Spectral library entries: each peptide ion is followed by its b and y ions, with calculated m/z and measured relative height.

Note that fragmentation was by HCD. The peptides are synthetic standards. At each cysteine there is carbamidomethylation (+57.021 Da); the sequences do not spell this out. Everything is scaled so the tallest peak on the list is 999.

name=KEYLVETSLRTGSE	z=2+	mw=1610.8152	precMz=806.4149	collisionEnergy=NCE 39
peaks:
m/z = 148.060 | h = 238 | ann = y1+
m/z = 235.092 | h = 95 | ann = y2+
m/z = 258.145 | h = 357 | ann = b2+
m/z = 393.162 | h = 71 | ann = y4+
m/z = 421.208 | h = 309 | ann = b3+
m/z = 534.292 | h = 143 | ann = b4+
m/z = 549.263 | h = 119 | ann = y5+
m/z = 662.347 | h = 143 | ann = y6+
m/z = 749.379 | h = 262 | ann = y7+
m/z = 850.427 | h = 857 | ann = y8+
m/z = 979.469 | h = 904 | ann = y9+
m/z = 1078.537 | h = 999 | ann = y10+
m/z = 1191.622 | h = 452 | ann = y11+
m/z = 1354.685 | h = 238 | ann = y12+
m/z = 1483.728 | h = 95 | ann = y13+
//

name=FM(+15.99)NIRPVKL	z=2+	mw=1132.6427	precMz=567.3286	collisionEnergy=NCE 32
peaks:
m/z = 132.102 | h = 60 | ann = y1+
m/z = 260.197 | h = 330 | ann = y2+
m/z = 295.111 | h = 290 | ann = b2+
m/z = 339.673 | h = 60 | ann = b5++
m/z = 388.200 | h = 40 | ann = b6++
m/z = 409.154 | h = 130 | ann = b3+
m/z = 420.277 | h = 20 | ann = y7++
m/z = 437.734 | h = 50 | ann = b7++
m/z = 456.318 | h = 150 | ann = y4+
m/z = 493.794 | h = 170 | ann = y8++
m/z = 501.781 | h = 120 | ann = b8++
m/z = 522.238 | h = 20 | ann = b4+
m/z = 612.419 | h = 290 | ann = y5+
m/z = 678.339 | h = 210 | ann = b5+
m/z = 725.503 | h = 180 | ann = y6+
m/z = 839.546 | h = 999 | ann = y7+
m/z = 874.460 | h = 440 | ann = b7+
m/z = 986.582 | h = 110 | ann = y8+
m/z = 1002.555 | h = 50 | ann = b8+
//

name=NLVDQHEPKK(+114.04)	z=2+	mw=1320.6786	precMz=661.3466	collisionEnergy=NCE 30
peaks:
m/z = 228.134 | h = 779 | ann = b2+
m/z = 261.156 | h = 649 | ann = y1+
m/z = 327.203 | h = 470 | ann = b3+
m/z = 442.230 | h = 170 | ann = b4+
m/z = 486.303 | h = 999 | ann = y3+
m/z = 498.249 | h = 280 | ann = y7++
m/z = 547.783 | h = 819 | ann = y8++
m/z = 604.325 | h = 539 | ann = y9++
m/z = 615.346 | h = 180 | ann = y4+
m/z = 707.347 | h = 310 | ann = b6+
m/z = 752.405 | h = 280 | ann = y5+
m/z = 836.390 | h = 549 | ann = b7+
m/z = 880.464 | h = 260 | ann = y6+
m/z = 995.490 | h = 919 | ann = y7+
m/z = 1094.559 | h = 649 | ann = y8+
//

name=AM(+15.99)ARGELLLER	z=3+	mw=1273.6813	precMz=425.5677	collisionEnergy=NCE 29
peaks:
m/z = 175.119 | h = 260 | ann = y1+
m/z = 209.126 | h = 40 | ann = y3++
m/z = 219.080 | h = 40 | ann = b2+
m/z = 265.668 | h = 40 | ann = y4++
m/z = 304.162 | h = 250 | ann = y2+
m/z = 316.645 | h = 80 | ann = b6++
m/z = 373.187 | h = 60 | ann = b7++
m/z = 417.246 | h = 929 | ann = y3+
m/z = 493.293 | h = 40 | ann = y8++
m/z = 528.812 | h = 999 | ann = y9++
m/z = 530.330 | h = 529 | ann = y4+
m/z = 602.329 | h = 370 | ann = y10++
m/z = 632.282 | h = 420 | ann = b6+
m/z = 643.414 | h = 100 | ann = y5+
m/z = 745.366 | h = 440 | ann = b7+
m/z = 829.478 | h = 50 | ann = y7+
m/z = 858.450 | h = 70 | ann = b8+
//

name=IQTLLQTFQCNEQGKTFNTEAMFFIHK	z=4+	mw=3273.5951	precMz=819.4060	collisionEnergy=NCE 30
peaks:
m/z = 147.113 | h = 111 | ann = y1+
m/z = 242.150 | h = 999 | ann = b2+
m/z = 284.172 | h = 400 | ann = y2+
m/z = 343.198 | h = 488 | ann = b3+
m/z = 397.256 | h = 133 | ann = y3+
m/z = 447.239 | h = 22 | ann = y7++
m/z = 456.282 | h = 266 | ann = b4+
m/z = 544.324 | h = 200 | ann = y4+
m/z = 569.366 | h = 133 | ann = b5+
m/z = 691.393 | h = 289 | ann = y5+
m/z = 697.424 | h = 67 | ann = b6+
m/z = 777.361 | h = 44 | ann = y19+++
m/z = 822.433 | h = 311 | ann = y6+
m/z = 835.922 | h = 133 | ann = y14++
m/z = 893.470 | h = 511 | ann = y7+
m/z = 940.448 | h = 67 | ann = y23+++
m/z = 964.472 | h = 111 | ann = y16++
m/z = 1021.494 | h = 222 | ann = y17++
m/z = 1022.513 | h = 377 | ann = y8+
m/z = 1101.509 | h = 266 | ann = y18++
m/z = 1123.560 | h = 178 | ann = y9+
m/z = 1165.538 | h = 133 | ann = y19++
m/z = 1237.603 | h = 155 | ann = y10+
m/z = 1239.073 | h = 89 | ann = y20++
m/z = 1289.596 | h = 222 | ann = y21++
m/z = 1384.672 | h = 155 | ann = y11+
m/z = 1485.719 | h = 67 | ann = y12+
//

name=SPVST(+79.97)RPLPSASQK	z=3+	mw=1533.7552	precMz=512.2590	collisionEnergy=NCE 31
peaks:
m/z = 147.113 | h = 899 | ann = y1+
m/z = 185.092 | h = 879 | ann = b2+
m/z = 275.171 | h = 130 | ann = y2+
m/z = 284.160 | h = 220 | ann = b3+
m/z = 309.166 | h = 330 | ann = y6++
m/z = 354.657 | h = 90 | ann = b6++
m/z = 362.203 | h = 130 | ann = y3+
m/z = 433.241 | h = 80 | ann = y4+
m/z = 459.726 | h = 80 | ann = b8++
m/z = 492.285 | h = 180 | ann = y9++
m/z = 520.273 | h = 240 | ann = y5+
m/z = 617.325 | h = 999 | ann = y6+
m/z = 626.308 | h = 180 | ann = y11++
m/z = 675.842 | h = 649 | ann = y12++
m/z = 724.369 | h = 170 | ann = y13++
m/z = 827.462 | h = 270 | ann = y8+
m/z = 918.444 | h = 160 | ann = b8+
//

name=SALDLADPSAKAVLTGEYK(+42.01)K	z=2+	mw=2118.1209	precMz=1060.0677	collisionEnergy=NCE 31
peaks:
m/z = 147.113 | h = 90 | ann = y1+
m/z = 159.076 | h = 230 | ann = b2+
m/z = 272.160 | h = 150 | ann = b3+
m/z = 317.218 | h = 330 | ann = y2+
m/z = 387.187 | h = 589 | ann = b4+
m/z = 480.282 | h = 210 | ann = y3+
m/z = 500.271 | h = 220 | ann = b5+
m/z = 571.309 | h = 70 | ann = b6+
m/z = 666.346 | h = 220 | ann = y5+
m/z = 686.336 | h = 90 | ann = b7+
m/z = 717.404 | h = 659 | ann = y13++
m/z = 767.393 | h = 310 | ann = y6+
m/z = 774.917 | h = 80 | ann = y14++
m/z = 866.978 | h = 170 | ann = y16++
m/z = 880.477 | h = 350 | ann = y7+
m/z = 924.491 | h = 90 | ann = y17++
m/z = 979.546 | h = 190 | ann = y8+
m/z = 981.033 | h = 80 | ann = y18++
m/z = 1050.583 | h = 440 | ann = y9+
m/z = 1178.678 | h = 180 | ann = y10+
m/z = 1239.658 | h = 50 | ann = b13+
m/z = 1249.715 | h = 60 | ann = y11+
m/z = 1336.747 | h = 60 | ann = y12+
m/z = 1433.800 | h = 999 | ann = y13+
m/z = 1548.827 | h = 250 | ann = y14+
m/z = 1619.864 | h = 180 | ann = y15+
//

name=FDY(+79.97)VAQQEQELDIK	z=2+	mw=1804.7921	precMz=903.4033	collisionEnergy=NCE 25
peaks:
m/z = 147.113 | h = 260 | ann = y1+
m/z = 260.197 | h = 310 | ann = y2+
m/z = 375.224 | h = 320 | ann = y3+
m/z = 488.308 | h = 110 | ann = y4+
m/z = 506.132 | h = 939 | ann = b3+
m/z = 605.201 | h = 659 | ann = b4+
m/z = 676.238 | h = 330 | ann = b5+
m/z = 745.409 | h = 80 | ann = y6+
m/z = 772.356 | h = 80 | ann = y12++
m/z = 804.296 | h = 130 | ann = b6+
m/z = 874.452 | h = 300 | ann = y7+
m/z = 932.355 | h = 90 | ann = b7+
m/z = 1002.510 | h = 430 | ann = y8+
m/z = 1130.569 | h = 440 | ann = y9+
m/z = 1201.606 | h = 999 | ann = y10+
m/z = 1300.674 | h = 120 | ann = y11+
//